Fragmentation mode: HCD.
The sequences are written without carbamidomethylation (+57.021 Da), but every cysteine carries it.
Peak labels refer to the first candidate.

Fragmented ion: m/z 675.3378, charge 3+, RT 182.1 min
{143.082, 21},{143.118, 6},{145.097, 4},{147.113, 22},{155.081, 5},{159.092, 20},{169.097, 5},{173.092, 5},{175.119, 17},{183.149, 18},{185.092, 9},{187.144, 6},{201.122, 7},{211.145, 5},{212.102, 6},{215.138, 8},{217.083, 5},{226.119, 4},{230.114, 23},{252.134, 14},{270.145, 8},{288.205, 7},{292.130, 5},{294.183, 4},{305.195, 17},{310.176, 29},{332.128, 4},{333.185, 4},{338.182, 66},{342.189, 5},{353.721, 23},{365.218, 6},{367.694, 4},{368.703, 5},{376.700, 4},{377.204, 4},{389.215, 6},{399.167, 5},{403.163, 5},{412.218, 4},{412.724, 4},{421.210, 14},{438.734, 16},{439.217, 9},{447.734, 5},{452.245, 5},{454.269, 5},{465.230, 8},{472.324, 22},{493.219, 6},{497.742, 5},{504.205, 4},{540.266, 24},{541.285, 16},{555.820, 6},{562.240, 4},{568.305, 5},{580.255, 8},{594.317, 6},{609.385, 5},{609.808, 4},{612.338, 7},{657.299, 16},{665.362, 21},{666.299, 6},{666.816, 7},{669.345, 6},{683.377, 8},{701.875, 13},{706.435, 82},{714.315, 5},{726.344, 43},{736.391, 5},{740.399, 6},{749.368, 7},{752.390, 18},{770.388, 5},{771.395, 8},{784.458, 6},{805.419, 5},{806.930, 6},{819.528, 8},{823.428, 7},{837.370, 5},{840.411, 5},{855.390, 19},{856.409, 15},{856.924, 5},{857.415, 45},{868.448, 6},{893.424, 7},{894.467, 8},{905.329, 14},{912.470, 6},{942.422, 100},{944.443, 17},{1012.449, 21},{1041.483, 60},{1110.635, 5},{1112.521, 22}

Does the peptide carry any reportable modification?
None to report.

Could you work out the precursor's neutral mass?
M = (m/z − 1.00728) × 3 = 2022.992 Da.

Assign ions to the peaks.
147.113 y1 +K | 310.176 y2 +Y | 439.217 y3 +E | 540.266 y4 +T | 726.344 y5 +W | 855.390 y6 +E | 942.422 y7 +S | 1041.483 y8 +V | 1112.521 y9 +A | 143.082 b2 +AA | 230.114 b3 +S | 612.338 b7 | 683.377 b8 +A | 740.399 b9 +G | 912.470 b11 +AT | 421.210 y3-H2O | 837.370 y6-H2O | 840.411 y16-H2O²⁺ | 212.102 b3-H2O | 594.317 b7-H2O | 665.362 b8-H2O | 894.467 b11-H2O | 669.345 parent-H2O³⁺ | 252.134 internal PAT-H2O | 270.145 internal PAT | 403.163 internal SEW | 454.269 internal PATLA | 504.205 internal SEWT | 159.092 immonium W

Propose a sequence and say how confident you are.
AASPATLAGATAVSEWTEYK (confidence 99%)

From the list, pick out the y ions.
y1, y2, y3, y4, y5, y6, y7, y8 and y9.

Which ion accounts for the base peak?
m/z 942.422 represents y7, namely the last 7 residues (SEWTEYK), charge 1+.